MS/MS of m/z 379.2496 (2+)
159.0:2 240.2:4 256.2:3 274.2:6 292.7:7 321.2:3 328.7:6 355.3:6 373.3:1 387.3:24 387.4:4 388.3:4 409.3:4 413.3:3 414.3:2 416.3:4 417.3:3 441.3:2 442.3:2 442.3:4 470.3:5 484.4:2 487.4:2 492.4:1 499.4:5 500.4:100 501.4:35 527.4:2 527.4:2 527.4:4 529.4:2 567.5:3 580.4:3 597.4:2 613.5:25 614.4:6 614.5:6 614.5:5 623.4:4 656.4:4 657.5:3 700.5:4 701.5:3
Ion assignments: b3-H2O (240.2), a5 (499.4), y4 (500.4), y4 iso1 (501.4), b5 (527.4), y5 (613.5), y5 iso1 (614.4), b6-NH3 (623.4), y6 (700.5)
Best hit: GSLRLIV
Confidence: weak, 55%
Other candidates: GTVRLLV (very weak, 20%); GSIIRVL (very weak, 10%)
The evidence is split between these peptides.
Neutral mass: 756.485 Da

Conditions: Species sampled: Homo sapiens. Conditions of this sample: material: neural retina; clinical group: healthy (no visual impairment). The enzyme used for digestion was chymotrypsin. These spectra were measured on timsTOF Pro 2. MS2 resolution: low (0.5 m/z tolerance).